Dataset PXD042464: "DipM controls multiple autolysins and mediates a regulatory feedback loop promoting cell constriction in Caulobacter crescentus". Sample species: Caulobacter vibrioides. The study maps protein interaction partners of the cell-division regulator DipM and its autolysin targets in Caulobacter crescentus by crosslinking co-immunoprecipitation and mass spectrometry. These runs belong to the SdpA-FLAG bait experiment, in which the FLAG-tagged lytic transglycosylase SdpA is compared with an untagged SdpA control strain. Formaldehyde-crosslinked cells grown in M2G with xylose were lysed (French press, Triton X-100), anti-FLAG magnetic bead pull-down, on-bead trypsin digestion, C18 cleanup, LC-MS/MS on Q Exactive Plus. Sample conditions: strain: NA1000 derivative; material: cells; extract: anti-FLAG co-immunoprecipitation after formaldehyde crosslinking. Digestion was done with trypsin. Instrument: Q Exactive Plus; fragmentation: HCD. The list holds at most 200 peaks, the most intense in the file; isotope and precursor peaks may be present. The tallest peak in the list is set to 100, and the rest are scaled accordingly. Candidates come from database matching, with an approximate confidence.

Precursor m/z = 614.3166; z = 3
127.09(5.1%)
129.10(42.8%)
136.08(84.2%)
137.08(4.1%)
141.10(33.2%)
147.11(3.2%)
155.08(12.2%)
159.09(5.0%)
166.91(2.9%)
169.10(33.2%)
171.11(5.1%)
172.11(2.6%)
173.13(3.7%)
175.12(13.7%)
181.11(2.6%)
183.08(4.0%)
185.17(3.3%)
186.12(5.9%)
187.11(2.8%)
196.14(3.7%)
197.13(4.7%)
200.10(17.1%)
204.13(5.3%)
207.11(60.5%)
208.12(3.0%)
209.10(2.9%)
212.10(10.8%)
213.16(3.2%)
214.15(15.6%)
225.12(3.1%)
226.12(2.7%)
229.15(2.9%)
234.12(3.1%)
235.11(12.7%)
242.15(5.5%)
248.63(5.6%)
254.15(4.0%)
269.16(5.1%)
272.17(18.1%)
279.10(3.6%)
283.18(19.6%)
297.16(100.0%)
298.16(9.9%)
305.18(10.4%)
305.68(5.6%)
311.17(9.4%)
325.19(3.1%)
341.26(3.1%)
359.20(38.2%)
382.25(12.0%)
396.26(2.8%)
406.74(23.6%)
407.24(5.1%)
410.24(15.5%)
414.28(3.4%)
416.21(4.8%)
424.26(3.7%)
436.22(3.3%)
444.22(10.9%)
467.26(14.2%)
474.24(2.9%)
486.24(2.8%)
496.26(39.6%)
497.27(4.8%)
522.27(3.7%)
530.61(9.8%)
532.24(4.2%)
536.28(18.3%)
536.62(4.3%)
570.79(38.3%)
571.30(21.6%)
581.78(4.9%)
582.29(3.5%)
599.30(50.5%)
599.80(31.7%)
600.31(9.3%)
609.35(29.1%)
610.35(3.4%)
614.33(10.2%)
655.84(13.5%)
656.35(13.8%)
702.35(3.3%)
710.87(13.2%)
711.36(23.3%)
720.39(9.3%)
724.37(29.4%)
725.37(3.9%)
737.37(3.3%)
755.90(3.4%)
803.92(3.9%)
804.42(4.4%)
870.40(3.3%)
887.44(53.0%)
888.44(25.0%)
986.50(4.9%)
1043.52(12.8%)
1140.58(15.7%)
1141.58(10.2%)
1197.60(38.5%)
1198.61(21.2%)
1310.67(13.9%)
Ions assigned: 175.12: y1 +R, 272.17: y2 +P, 359.20: y3 +S, 496.26: y4 +H, 248.63: y4²⁺, 609.35: y5 +I, 305.18: y5²⁺, 724.37: y6 +D, 887.44: y7 +Y, 444.22: y7²⁺, 986.50: y8 +V, 1043.52: y9 +G, 522.27: y9²⁺, 1140.58: y10 +P, 570.79: y10²⁺, 1197.60: y11 +G, 599.30: y11²⁺, 1310.67: y12 +I, 655.84: y12²⁺, 803.92: y15²⁺ +PAQ, 536.28: y15³⁺, 235.11: b2 +AY, 710.87: y13-H2O²⁺, 711.36: y13-NH3²⁺, 207.11: a2, 127.09: int(GP-CO), 141.10: int(PA-CO), 155.08: int(GP), 169.10: int(PA), 171.11: int(IG), 172.11: int(AQ-CO), 200.10: int(AQ), 212.10: int(GPG), 214.15: int(QI-CO), 242.15: int(QI), 254.15: int(PGV), 279.10: int(YD), 297.16: int(PAQ), 311.17: int(GPGV), 325.19: int(IGPG), 410.24: int(PAQI), 467.26: int(PAQIG), 532.24: int(PGVYD), 136.08: immonium Y, 137.08: immonium Y isotope, 208.12: a2 isotope, 298.16: int(PAQ) isotope, 305.68: y5²⁺ isotope, 536.62: y15³⁺ isotope, 571.30: y10²⁺ isotope, 599.80: y11²⁺ isotope, 600.31: y11²⁺ 2nd isotope, 610.35: y5 isotope, 656.35: y12²⁺ isotope, 804.42: y15²⁺ isotope, 888.44: y7 isotope, 1141.58: y10 isotope, 1198.61: y11 isotope
Best hit: AYPAQIGPGVYDIHSPR
Reliability: near certain, 99%
Modifications: none | Calculated monoisotopic mass: 1839.9268 Da | Precursor mass error: +0.6 ppm | Intensity explained: 81% | Protein: 5-methyltetrahydropteroyltriglutamate--homocysteine methyltransferase (metE, Q9AAW1) | Location: 705-721 | Taxon: Caulobacter vibrioides | Stretches of unproven order: A1-Y2, P3-Q5